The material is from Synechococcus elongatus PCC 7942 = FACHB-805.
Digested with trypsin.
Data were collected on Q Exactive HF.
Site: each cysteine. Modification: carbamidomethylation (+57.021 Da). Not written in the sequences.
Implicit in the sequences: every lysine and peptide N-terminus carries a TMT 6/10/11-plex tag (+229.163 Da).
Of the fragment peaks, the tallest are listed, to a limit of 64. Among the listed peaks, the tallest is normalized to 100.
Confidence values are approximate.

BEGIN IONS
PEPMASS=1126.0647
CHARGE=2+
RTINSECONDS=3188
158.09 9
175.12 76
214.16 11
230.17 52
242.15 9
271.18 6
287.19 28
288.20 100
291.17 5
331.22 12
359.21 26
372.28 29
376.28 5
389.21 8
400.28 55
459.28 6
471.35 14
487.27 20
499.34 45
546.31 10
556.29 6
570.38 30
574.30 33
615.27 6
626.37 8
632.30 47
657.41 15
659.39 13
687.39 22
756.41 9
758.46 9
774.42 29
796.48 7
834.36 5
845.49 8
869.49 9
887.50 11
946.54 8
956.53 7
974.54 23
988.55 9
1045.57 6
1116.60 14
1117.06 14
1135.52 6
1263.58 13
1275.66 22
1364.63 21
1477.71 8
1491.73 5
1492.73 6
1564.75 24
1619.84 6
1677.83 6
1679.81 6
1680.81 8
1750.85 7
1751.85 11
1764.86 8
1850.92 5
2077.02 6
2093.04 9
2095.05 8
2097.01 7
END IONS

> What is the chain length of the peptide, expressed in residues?
19 residues long.

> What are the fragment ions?
y1+ = 175.12 | whole tag = 230.17 | y5+ = 632.30 | b3+ = 574.30 | b5+ = 774.42 | b1+ = 359.21 | y15+ = 1564.75 | b4+ = 687.39 | y13+ = 1364.63 | b2+ = 487.27 | prec-H2O++ = 1117.06 | b9+ = 1116.60 | y12+ = 1263.58 | a4+ = 659.39 | a1+ = 331.22 | b6+ = 887.50 | a3+ = 546.31 | y1-NH3+ = 158.09 | b5-H2O+ = 756.41 | b7+ = 988.55 | b6-H2O+ = 869.49 | y17+ = 1764.86 | y14+ = 1477.71 | y3+ = 389.21 | y10+ = 1135.52 | y5-NH3+ = 615.27 | b3-H2O+ = 556.29 | y16+ = 1677.83 | b14+ = 1619.84 | b8+ = 1045.57 | a2+ = 459.28 | b18+ = 2077.02 | y7+ = 834.36

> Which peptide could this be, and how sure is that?
EQSISITGASTLSDNEVDR - 0.99
Looks chimeric with: GLVASTSEPATSINTSTDLR (2+), giving y2+ = 288.20 | b2+ = 400.28 | b3+ = 499.34 | b4+ = 570.38 | b5+ = 657.41 | b6+ = 758.46 | b7+ = 845.49 | b8+ = 974.54 | y12+ = 1275.66 | y14+ = 1491.73 | y16+ = 1679.81 | y17+ = 1750.85